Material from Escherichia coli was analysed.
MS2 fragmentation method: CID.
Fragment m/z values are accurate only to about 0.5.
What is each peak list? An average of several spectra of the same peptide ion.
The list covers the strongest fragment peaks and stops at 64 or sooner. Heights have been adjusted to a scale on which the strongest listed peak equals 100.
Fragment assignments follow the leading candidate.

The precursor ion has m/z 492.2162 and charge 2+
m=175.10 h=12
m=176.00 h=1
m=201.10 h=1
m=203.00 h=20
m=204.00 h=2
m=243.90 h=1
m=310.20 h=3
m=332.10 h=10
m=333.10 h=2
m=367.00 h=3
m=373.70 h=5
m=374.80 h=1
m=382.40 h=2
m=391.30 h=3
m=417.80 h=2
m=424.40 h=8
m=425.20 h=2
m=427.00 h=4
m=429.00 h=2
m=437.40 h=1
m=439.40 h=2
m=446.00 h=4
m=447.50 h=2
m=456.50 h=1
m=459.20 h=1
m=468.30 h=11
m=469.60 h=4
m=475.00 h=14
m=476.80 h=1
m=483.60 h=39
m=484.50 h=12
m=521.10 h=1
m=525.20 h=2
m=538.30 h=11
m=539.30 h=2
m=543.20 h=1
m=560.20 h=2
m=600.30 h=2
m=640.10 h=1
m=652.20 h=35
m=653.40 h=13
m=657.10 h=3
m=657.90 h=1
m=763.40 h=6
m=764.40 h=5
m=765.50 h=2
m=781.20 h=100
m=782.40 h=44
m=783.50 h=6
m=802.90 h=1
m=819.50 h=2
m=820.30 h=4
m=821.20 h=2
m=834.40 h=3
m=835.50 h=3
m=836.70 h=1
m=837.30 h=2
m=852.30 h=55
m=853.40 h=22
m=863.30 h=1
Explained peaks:
y2 +YK	310.20
y3 +G	367.00
y4 +G	424.40
y5 +N	538.30
y6 +N	652.20
y7 +E	781.20
y7++	391.30
y8 +A	852.30
b2 +MA	203.00
b3 +E	332.10
b4 +N	446.00
y7-H2O	763.40
y8-H2O	834.40
b4-NH3	429.00
b6-NH3	600.30
b7-NH3	657.10
b8-NH3	820.30
a2	175.10
prec-H2O++	483.60
y4 isotope	425.20
y5 isotope	539.30
b7-NH3 isotope	657.90
b8-NH3 isotope	821.20
y8 isotope	853.40
Call: MAENNGGYK (prob. 99%)
Modifications: none | Formula: C40H62N12O15S | Bonds covered: 7 of 8 | From protein: Fructose-bisphosphate aldolase class 1 (fbaB, P0A991) | Location: 240-248 | Protein's organism: Escherichia coli | Order not shown by the fragments: Y8-K9